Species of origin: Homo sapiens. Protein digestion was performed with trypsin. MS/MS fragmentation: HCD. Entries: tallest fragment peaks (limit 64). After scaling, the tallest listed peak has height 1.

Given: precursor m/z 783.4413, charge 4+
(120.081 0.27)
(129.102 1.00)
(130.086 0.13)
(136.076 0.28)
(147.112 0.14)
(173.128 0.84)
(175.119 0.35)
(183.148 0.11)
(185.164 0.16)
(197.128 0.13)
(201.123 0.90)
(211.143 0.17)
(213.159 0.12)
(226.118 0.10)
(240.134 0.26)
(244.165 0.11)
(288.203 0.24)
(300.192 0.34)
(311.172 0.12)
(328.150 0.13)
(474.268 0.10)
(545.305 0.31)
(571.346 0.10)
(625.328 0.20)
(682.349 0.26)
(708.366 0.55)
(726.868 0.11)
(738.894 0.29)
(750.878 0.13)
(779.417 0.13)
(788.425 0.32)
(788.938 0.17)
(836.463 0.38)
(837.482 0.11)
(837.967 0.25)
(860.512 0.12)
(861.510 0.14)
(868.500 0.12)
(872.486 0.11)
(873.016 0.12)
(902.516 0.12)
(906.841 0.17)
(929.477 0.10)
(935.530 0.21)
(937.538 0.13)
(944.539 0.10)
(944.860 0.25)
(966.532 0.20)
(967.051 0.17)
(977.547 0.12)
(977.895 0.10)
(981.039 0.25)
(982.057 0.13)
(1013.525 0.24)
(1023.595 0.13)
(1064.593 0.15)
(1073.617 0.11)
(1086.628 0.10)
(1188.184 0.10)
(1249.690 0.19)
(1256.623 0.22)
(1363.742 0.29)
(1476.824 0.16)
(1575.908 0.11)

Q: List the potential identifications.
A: SLVLDTKDLTIEKVVINGQEVKYALGER
Posterior probability: 0.99

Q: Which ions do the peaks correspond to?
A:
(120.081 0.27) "?"
(129.102 1.00) "?"
(130.086 0.13) "?"
(136.076 0.28) "imm. Y"
(147.112 0.14) "?"
(173.128 0.84) "a(2)+"
(175.119 0.35) "y(1)+"
(183.148 0.11) "?"
(185.164 0.16) "internal-LV-CO"
(197.128 0.13) "?"
(201.123 0.90) "b(2)+"
(211.143 0.17) "?"
(213.159 0.12) "internal-LV"
(226.118 0.10) "?"
(240.134 0.26) "?"
(244.165 0.11) "?"
(288.203 0.24) "?"
(300.192 0.34) "b(3)+"
(311.172 0.12) "?"
(328.150 0.13) "?"
(474.268 0.10) "y(4)+"
(545.305 0.31) "y(5)+"
(571.346 0.10) "?"
(625.328 0.20) "y(11)++"
(682.349 0.26) "y(12)++"
(708.366 0.55) "y(6)+"
(726.868 0.11) "?"
(738.894 0.29) "y(13)++"
(750.878 0.13) "?"
(779.417 0.13) "y(14)-H2O++"
(788.425 0.32) "y(14)++"
(788.938 0.17) "?"
(836.463 0.38) "y(7)+"
(837.482 0.11) "?"
(837.967 0.25) "y(15)++"
(860.512 0.12) "?"
(861.510 0.14) "?"
(868.500 0.12) "y(23)+++"
(872.486 0.11) "b(8)+"
(873.016 0.12) "?"
(902.516 0.12) "?"
(906.841 0.17) "y(24)+++"
(929.477 0.10) "?"
(935.530 0.21) "y(8)+"
(937.538 0.13) "?"
(944.539 0.10) "?"
(944.860 0.25) "?"
(966.532 0.20) "y(17)++"
(967.051 0.17) "?"
(977.547 0.12) "y(26)+++"
(977.895 0.10) "?"
(981.039 0.25) "?"
(982.057 0.13) "?"
(1013.525 0.24) "?"
(1023.595 0.13) "?"
(1064.593 0.15) "?"
(1073.617 0.11) "?"
(1086.628 0.10) "?"
(1188.184 0.10) "?"
(1249.690 0.19) "?"
(1256.623 0.22) "?"
(1363.742 0.29) "?"
(1476.824 0.16) "?"
(1575.908 0.11) "?"

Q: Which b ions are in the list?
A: b2, b3 and b8.